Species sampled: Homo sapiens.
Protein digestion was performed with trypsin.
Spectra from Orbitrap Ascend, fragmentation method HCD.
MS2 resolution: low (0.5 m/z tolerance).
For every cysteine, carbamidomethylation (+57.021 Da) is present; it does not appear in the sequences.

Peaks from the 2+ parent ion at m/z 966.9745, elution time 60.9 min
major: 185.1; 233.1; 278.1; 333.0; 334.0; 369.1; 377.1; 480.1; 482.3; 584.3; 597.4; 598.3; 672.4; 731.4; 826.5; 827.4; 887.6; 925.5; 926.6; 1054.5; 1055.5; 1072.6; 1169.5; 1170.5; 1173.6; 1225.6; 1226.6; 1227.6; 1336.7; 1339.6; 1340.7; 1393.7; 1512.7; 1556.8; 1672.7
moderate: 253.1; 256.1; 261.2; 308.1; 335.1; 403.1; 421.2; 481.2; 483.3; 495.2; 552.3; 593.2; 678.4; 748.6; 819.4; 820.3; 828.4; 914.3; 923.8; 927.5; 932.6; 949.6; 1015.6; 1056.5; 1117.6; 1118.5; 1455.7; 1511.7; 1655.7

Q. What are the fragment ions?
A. 185.1 is y1; 584.3 is y5; 731.4 is y6; 887.6 is y8; 1015.6 is y9; 1072.6 is y10; 1173.6 is y11; 1336.7 is y12; 1393.7 is y13; 1556.8 is y14; 1655.7 is y15; 278.1 is b2; 377.1 is b3; 597.4 is b5; 1054.5 is y10-H2O; 819.4 is y15-H2O 2+; 261.2 is b2-NH3

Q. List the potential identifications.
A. YNVYGYTGQGVFSNVVR[+10.0083] - confident

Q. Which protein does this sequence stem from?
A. Serine/threonine-protein kinase PRP4 homolog (PRP4K, Q13523), residues 687 to 703.

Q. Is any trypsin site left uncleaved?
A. No, none.